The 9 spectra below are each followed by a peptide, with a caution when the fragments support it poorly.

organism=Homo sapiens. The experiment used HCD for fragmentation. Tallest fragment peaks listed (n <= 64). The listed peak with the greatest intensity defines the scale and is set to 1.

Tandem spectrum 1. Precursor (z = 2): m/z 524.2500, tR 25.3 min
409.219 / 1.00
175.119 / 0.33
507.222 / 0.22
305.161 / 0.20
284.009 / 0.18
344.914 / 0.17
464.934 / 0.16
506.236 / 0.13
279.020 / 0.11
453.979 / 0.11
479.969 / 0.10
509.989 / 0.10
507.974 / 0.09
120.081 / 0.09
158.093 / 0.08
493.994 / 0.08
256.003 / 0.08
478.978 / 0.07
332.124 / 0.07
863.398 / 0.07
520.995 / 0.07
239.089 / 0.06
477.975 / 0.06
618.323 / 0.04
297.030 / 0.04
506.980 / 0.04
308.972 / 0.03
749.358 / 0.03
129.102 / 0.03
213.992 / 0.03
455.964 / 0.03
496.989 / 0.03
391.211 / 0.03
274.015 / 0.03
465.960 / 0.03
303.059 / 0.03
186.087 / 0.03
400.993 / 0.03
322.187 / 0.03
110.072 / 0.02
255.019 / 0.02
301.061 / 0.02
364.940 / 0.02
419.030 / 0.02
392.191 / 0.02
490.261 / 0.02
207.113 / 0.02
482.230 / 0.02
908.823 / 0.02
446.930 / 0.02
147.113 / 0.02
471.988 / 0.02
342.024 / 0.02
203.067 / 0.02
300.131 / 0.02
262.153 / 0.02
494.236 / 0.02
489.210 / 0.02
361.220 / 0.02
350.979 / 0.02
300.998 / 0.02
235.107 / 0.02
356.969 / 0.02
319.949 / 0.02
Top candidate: LAN[Deamidated]HSDSFR (low); or LANHSDSFR via the M+1 peak (very low)
Ion assignments for the leading candidate: 409.219 (y3) | 175.119 (y1) | 507.222 (b5-NH3) | 305.161 (y2-NH3) | 506.236 (b5-H2O) | 120.081 (immonium F) | 158.093 (y1-NH3) | 391.211 (y3-H2O) | 322.187 (y2) | 110.072 (immonium H) | 392.191 (y3-NH3) | 207.113 (internal-SF-CO) | 203.067 (internal-SD) | 235.107 (internal-SF)

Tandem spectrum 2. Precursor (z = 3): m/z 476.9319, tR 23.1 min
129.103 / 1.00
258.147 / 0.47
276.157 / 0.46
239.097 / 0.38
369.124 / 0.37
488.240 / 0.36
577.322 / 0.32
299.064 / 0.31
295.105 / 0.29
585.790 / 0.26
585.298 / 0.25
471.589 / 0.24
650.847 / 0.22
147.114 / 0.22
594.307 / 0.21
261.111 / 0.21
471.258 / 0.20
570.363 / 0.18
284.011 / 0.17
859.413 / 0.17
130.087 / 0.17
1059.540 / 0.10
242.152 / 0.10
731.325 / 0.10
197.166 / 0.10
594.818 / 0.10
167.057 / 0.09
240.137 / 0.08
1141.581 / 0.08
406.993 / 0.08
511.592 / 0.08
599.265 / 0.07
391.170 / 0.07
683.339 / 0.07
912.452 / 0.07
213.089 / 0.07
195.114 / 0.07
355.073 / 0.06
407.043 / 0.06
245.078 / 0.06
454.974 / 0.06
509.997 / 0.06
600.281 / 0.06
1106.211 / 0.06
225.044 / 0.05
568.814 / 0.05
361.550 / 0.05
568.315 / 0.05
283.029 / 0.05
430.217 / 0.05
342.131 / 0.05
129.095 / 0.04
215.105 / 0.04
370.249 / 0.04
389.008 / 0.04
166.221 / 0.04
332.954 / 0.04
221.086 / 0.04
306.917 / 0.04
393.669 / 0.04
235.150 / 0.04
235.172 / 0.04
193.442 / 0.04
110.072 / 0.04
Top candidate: KIQTVKDQPDEK (very high)
Mods: none
Monoisotopic mass: 1427.7620 Da
Mass error: +8.3 ppm
Matched intensity: 60%
Bonds covered: 8 of 11
Residues the ladder does not order: T4-V5, D7-Q8, P9-D10
Ion assignments: 129.103 (y1-H2O) | 258.147 (y2-H2O) | 276.157 (y2) | 488.240 (y4) | 577.322 (b10(2+)) | 585.790 (y10-NH3(2+)) | 585.298 (y10-H2O(2+)) | 471.589 (p-NH3(3+) isotope) | 650.847 (y11(2+)) | 147.114 (y1) | 594.307 (y10(2+)) | 471.258 (p-NH3(3+)) | 570.363 (b5) | 859.413 (y7) | 130.087 (y1-NH3) | 1059.540 (y9) | 242.152 (internal-IQ) | 731.325 (y6) | 599.265 (y5-NH3) | 213.089 (internal-PD) | 245.078 (internal-DE) | 568.814 (b10-NH3(2+)) | 568.315 (b10-H2O(2+)) | 430.217 (y7(2+)) | 342.131 (internal-PDE) | 370.249 (b3)

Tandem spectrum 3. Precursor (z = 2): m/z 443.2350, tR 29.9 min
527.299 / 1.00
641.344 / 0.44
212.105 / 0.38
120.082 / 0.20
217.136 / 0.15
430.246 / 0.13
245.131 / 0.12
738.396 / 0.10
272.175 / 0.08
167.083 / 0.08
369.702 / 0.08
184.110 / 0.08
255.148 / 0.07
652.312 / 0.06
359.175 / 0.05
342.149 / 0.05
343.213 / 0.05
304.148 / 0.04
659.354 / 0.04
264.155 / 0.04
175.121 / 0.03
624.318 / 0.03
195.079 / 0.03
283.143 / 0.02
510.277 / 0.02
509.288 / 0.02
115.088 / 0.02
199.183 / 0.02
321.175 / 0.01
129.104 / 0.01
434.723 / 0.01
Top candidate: FPNPSAPR (very high)
Mods: none
Monoisotopic mass: 884.4505 Da
Mass error: +5.6 ppm
Matched intensity: 91%
Bonds covered: 7 of 7
Residues the ladder does not order: none
Ion assignments: 527.299 (y5) | 641.344 (y6) | 212.105 (internal-PN) | 120.082 (immonium F) | 217.136 (a2) | 430.246 (y4) | 245.131 (b2) | 738.396 (y7) | 272.175 (y2) | 369.702 (y7(2+)) | 184.110 (internal-PN-CO) | 255.148 (y2-NH3) | 359.175 (b3) | 342.149 (b3-NH3) | 343.213 (y3) | 264.155 (y5(2+)) | 175.121 (y1) | 624.318 (y6-NH3) | 510.277 (y5-NH3) | 509.288 (y5-H2O) | 321.175 (y6(2+)) | 434.723 (p-NH3(2+))

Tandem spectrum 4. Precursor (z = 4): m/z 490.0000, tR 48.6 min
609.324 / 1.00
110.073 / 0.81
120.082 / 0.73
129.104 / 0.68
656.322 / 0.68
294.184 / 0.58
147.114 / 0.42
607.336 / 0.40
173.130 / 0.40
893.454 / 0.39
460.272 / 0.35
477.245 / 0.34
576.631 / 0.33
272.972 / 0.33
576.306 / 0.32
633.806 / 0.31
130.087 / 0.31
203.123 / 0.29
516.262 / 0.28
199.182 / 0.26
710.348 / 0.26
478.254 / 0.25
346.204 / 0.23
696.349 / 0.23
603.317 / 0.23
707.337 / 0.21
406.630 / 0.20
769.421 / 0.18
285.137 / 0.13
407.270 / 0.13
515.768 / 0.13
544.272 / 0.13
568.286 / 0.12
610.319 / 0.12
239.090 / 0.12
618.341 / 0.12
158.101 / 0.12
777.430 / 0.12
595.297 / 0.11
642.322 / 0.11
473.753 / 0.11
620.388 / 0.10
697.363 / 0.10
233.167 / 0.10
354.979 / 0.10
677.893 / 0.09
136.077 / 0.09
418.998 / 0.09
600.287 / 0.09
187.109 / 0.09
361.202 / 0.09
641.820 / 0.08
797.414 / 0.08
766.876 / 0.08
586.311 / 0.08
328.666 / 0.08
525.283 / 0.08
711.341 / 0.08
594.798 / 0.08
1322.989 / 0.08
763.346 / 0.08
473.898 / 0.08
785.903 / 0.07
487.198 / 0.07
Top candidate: MVRPGDLTGHSDFHLFK (high)
Mods: none
Monoisotopic mass: 1955.9676 Da
Mass error: +1.7 ppm
Matched intensity: 56%
Bonds covered: 13 of 16
Residues the ladder does not order: P4-D6, S11-D12
Ion assignments: 609.324 (y16(3+)) | 110.073 (immonium H) | 120.082 (immonium F) | 129.104 (y1-H2O) | 656.322 (b6) | 294.184 (y2) | 147.114 (y1) | 893.454 (y7) | 576.306 (y15(3+)) | 633.806 (b12(2+)) | 130.087 (y1-NH3) | 203.123 (a2) | 346.204 (y5(2+)) | 707.337 (b13(2+)) | 769.421 (b7) | 285.137 (internal-FH) | 407.270 (y3) | 515.768 (y8(2+)) | 544.272 (y9(2+)) | 595.297 (y10(2+) isotope) | 766.876 (b14-H2O(2+)) | 328.666 (b6(2+)) | 594.798 (y10(2+)) | 785.903 (y14(2+)) | 487.198 (internal-HSDF)

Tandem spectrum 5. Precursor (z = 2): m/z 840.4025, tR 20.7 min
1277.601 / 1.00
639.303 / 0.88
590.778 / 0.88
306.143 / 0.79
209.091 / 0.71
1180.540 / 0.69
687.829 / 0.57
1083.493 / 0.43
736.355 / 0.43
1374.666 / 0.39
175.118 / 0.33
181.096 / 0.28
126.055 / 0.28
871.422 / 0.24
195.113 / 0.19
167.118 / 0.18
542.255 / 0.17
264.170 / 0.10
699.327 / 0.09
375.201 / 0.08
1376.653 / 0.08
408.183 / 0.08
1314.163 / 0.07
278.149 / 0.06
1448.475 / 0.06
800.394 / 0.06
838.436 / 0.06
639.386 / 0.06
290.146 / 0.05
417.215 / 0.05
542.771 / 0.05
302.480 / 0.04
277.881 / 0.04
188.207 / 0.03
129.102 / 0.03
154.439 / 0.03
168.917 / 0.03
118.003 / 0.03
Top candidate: [Gln->pyro-Glu]-QPPPPPPDATC[Carbamidomethyl]HQVR (very high)
Mods: cyclisation to pyroglutamate on the N-terminus and carbamidomethylation on C11
Monoisotopic mass: 1678.7886 Da
Mass error: +1.1 ppm
Matched intensity: 86%
Bonds covered: 8 of 14
Residues the ladder does not order: Q1-P2, P7-D8, A9-T10, C11-V14
Ion assignments: 1277.601 (y11) | 639.303 (y11(2+)) | 590.778 (y10(2+)) | 306.143 (b3) | 209.091 (b2) | 1180.540 (y10) | 687.829 (y12(2+)) | 1083.493 (y9) | 736.355 (y13(2+)) | 1374.666 (y12) | 175.118 (y1) | 181.096 (a2) | 871.422 (y7) | 195.113 (internal-PP) | 167.118 (internal-PP-CO) | 542.255 (y9(2+)) | 699.327 (y5) | 278.149 (a3)

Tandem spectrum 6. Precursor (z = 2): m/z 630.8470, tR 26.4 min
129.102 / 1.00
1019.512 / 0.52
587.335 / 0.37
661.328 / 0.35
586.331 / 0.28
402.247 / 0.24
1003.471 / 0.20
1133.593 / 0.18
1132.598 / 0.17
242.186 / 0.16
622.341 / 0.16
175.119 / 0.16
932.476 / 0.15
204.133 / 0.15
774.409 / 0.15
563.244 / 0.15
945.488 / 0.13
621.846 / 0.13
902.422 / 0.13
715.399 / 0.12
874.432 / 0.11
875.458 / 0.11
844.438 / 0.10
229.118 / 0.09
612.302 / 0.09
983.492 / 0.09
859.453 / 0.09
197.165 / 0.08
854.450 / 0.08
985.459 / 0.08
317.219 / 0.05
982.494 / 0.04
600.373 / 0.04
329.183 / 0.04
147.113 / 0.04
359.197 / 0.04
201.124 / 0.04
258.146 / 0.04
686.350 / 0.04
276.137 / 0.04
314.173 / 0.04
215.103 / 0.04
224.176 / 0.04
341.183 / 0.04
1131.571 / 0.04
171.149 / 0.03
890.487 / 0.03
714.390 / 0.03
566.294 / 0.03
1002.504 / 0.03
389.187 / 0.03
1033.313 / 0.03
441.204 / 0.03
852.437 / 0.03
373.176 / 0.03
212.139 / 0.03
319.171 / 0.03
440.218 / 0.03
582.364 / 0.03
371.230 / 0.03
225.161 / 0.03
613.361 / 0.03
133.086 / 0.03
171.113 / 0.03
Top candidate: KLSGTLGSDNLR (very high)
Mods: none
Monoisotopic mass: 1259.6834 Da
Mass error: -3.1 ppm
Matched intensity: 40%
Bonds covered: 8 of 11
Residues the ladder does not order: G7-D9, N10-L11
Ion assignments: 1019.512 (y10) | 661.328 (y6) | 402.247 (y3) | 1133.593 (y11 isotope) | 1132.598 (y11) | 242.186 (b2) | 622.341 (p-NH3(2+)) | 175.119 (y1) | 932.476 (y9) | 774.409 (y7) | 621.846 (p-H2O(2+)) | 875.458 (y8) | 859.453 (b9) | 600.373 (b6) | 329.183 (internal-GTLG) | 258.146 (internal-LSG) | 224.176 (b2-H2O) | 582.364 (b6-H2O) | 225.161 (b2-NH3)

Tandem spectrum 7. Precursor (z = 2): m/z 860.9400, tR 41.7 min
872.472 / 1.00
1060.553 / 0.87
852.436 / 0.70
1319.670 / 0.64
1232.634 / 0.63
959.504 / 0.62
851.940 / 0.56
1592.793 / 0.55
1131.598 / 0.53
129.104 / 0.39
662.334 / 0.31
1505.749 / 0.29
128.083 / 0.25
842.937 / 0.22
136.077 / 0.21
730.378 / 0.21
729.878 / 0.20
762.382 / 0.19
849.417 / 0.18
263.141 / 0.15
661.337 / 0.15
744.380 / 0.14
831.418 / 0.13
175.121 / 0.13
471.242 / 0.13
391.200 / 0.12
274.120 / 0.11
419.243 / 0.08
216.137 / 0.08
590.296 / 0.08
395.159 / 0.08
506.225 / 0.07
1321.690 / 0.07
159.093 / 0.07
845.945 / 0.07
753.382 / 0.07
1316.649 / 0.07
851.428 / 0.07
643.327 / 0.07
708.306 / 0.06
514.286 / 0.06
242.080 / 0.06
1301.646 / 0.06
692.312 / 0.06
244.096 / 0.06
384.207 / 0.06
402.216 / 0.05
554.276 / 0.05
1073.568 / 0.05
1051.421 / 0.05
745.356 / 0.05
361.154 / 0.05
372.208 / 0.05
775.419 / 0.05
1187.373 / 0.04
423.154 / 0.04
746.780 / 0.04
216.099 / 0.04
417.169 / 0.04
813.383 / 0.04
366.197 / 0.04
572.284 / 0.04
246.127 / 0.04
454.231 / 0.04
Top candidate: KSWSTATSPLGGERPF (very high)
Mods: none
Monoisotopic mass: 1719.8580 Da
Mass error: +4.3 ppm
Matched intensity: 79%
Bonds covered: 12 of 15
Residues the ladder does not order: G11-E13, P15-F16
Ion assignments: 872.472 (y8) | 1060.553 (y10) | 852.436 (p-NH3(2+)) | 1319.670 (y13) | 1232.634 (y12) | 959.504 (y9) | 851.940 (p-H2O(2+)) | 1592.793 (y15) | 1131.598 (y11) | 662.334 (y6) | 1505.749 (y14) | 730.378 (b14(2+) isotope) | 729.878 (b14(2+)) | 762.382 (b7) | 849.417 (b8) | 263.141 (y2) | 661.337 (b6) | 744.380 (b7-H2O) | 831.418 (b8-H2O) | 471.242 (b4-H2O) | 274.120 (internal-SW) | 419.243 (y3) | 216.137 (b2) | 590.296 (b5) | 159.093 (immonium W) | 753.382 (y14(2+)) | 643.327 (b6-H2O) | 1301.646 (y13-H2O) | 244.096 (internal-GGE) | 384.207 (b3-H2O) | 402.216 (b3) | 745.356 (b7-NH3) | 361.154 (internal-SWS) | 775.419 (y7) | 572.284 (b5-H2O) | 246.127 (internal-SW-CO) | 454.231 (internal-PLGGE)

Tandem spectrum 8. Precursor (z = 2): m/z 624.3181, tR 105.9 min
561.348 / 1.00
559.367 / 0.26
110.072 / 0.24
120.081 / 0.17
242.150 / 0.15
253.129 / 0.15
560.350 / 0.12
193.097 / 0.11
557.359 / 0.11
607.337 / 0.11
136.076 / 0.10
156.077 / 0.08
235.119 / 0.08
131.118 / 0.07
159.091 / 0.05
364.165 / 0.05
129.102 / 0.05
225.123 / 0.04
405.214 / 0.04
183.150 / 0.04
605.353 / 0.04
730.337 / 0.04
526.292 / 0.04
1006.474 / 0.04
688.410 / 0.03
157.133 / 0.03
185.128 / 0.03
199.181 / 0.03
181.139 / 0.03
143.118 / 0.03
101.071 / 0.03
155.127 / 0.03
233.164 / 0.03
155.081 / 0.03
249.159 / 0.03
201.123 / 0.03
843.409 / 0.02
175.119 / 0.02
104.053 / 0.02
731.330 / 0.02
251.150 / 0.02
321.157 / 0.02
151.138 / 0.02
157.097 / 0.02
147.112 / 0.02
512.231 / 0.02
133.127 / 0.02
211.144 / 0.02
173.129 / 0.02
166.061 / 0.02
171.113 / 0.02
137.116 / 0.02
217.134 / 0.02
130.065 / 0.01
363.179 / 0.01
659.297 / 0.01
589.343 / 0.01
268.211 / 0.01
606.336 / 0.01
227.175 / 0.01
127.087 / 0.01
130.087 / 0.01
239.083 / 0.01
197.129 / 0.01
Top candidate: LQYLAFMQPH (very high)
Mods: none
Monoisotopic mass: 1246.6169 Da
Mass error: +3.8 ppm
Matched intensity: 33%
Bonds covered: 7 of 9
Residues the ladder does not order: L1-Q2, M7-Q8
Ion assignments: 110.072 (immonium H) | 120.081 (immonium F) | 242.150 (b2) | 253.129 (y2) | 136.076 (immonium Y) | 156.077 (y1) | 235.119 (y2-H2O) | 364.165 (y3-NH3) | 225.123 (b2-NH3) | 405.214 (b3) | 730.337 (y6) | 1006.474 (y8) | 101.071 (immonium Q) | 843.409 (y7) | 104.053 (immonium M) | 512.231 (y4) | 363.179 (y3-H2O) | 659.297 (y5) | 589.343 (b5)

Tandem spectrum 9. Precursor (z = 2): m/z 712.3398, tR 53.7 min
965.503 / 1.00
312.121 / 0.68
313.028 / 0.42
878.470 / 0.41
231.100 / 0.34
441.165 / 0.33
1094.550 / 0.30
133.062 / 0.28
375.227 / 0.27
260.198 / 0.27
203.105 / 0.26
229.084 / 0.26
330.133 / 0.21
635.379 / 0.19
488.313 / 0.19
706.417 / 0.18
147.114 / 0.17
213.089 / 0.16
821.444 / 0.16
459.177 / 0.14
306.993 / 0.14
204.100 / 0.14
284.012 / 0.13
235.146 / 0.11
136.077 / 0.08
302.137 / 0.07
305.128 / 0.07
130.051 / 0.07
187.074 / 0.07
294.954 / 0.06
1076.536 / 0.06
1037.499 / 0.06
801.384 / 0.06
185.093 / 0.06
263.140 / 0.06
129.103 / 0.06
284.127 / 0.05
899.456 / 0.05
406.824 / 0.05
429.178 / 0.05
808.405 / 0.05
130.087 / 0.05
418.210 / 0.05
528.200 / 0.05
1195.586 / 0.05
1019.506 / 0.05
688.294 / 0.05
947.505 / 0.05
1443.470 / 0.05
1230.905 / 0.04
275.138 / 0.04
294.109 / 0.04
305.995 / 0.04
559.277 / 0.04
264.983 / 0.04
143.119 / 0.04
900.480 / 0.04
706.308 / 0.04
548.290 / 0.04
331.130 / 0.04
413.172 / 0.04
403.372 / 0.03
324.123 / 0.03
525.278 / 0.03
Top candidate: [Acetyl]-GETESGDAFLDLK (very high)
Mods: acetylation on the N-terminus
Monoisotopic mass: 1422.6515 Da
Mass error: +9.5 ppm
Matched intensity: 69%
Bonds covered: 11 of 12
Residues the ladder does not order: G1-E2
Ion assignments: 965.503 (y9) | 312.121 (b3-H2O) | 878.470 (y8) | 231.100 (internal-ET) | 441.165 (b4-H2O) | 1094.550 (y10) | 375.227 (y3) | 260.198 (y2) | 203.105 (internal-ET-CO) | 229.084 (b2) | 330.133 (b3) | 635.379 (y5) | 488.313 (y4) | 706.417 (y6) | 147.114 (y1) | 213.089 (internal-ET-H2O) | 821.444 (y7) | 459.177 (b4) | 302.137 (a3) | 187.074 (internal-DA) | 1076.536 (y10-H2O) | 129.103 (y1-H2O) | 130.087 (y1-NH3) | 528.200 (b5-H2O) | 1195.586 (y11) | 947.505 (y9-H2O) | 331.130 (internal-SGDA)